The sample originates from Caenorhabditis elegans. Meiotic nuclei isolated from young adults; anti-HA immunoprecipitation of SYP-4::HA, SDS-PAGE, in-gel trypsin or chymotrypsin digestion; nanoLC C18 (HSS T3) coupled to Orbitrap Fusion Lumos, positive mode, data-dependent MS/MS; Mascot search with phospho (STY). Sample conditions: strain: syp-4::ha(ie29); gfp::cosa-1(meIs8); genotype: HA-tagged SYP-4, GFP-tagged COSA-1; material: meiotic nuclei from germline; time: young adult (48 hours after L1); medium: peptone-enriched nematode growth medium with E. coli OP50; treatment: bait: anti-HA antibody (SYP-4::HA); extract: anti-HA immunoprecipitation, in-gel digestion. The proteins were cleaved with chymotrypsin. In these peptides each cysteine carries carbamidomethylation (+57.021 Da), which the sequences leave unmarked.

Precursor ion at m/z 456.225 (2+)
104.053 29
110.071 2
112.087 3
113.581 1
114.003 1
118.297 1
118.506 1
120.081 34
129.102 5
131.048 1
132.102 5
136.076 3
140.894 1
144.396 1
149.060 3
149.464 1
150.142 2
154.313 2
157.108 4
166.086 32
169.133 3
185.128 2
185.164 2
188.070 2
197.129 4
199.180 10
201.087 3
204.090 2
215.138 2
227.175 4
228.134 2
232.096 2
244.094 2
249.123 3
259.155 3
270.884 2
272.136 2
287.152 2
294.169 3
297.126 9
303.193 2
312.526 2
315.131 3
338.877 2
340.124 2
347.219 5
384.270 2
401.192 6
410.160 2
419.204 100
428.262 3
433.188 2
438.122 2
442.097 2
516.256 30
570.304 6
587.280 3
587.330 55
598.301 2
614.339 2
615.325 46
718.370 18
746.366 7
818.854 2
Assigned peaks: y1 +F at 166.086, y2 +M at 297.126, b3 +RFD at 419.204, b4 +P at 516.256, b5 +V at 615.325, b6 +M at 746.366, b2-17 at 287.152, b3-18 at 401.192, b5-17 at 598.301, a5 at 587.330, a6 at 718.370, PV-28 internal at 169.133, PV internal at 197.129, M immonium at 104.053, R-17 immonium at 112.087, F immonium at 120.081
Peptide candidates:
#1 RFDPVMF 98%
Monoisotopic mass: 910.4371 Da
Intensity explained: 76%
Bond coverage: 4 of 6
Protein match: Large ribosomal subunit protein mL37 (mrpl-37, O18199)
Location: 161-167
Organism: Caenorhabditis elegans
Precursor neutral mass: 910.435 Da